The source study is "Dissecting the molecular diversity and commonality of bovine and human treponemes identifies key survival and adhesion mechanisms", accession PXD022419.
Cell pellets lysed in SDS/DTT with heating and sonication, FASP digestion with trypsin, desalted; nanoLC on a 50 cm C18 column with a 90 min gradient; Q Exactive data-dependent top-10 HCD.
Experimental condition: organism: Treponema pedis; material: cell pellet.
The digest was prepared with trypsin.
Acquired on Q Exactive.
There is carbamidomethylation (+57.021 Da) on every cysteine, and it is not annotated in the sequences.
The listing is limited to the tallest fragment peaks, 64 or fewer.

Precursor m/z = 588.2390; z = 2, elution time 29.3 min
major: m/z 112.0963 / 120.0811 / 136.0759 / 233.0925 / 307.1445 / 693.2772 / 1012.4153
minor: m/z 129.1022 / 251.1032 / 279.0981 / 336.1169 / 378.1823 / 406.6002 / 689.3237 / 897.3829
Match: YDGFAEDACK
Conf.: firm
Chemical formula: C50H70N12O19S
Theoretical neutral mass: 1174.4601 Da
Precursor error: +2.9 ppm
Intensity explained: 80%
Backbone bonds with an ion: 6 of 9
Measured neutral mass: 1174.463 Da
Order taken from the database: A5-D7, C9-K10
Peak identities: [(136.0759, "Y immonium"), (307.1445, "y2"), (120.0811, "F immonium"), (693.2772, "y6"), (1012.4153, "y9"), (897.3829, "y8"), (378.1823, "y3"), (251.1032, "a2"), (129.1022, "y1-H2O"), (279.0981, "b2"), (336.1169, "b3")]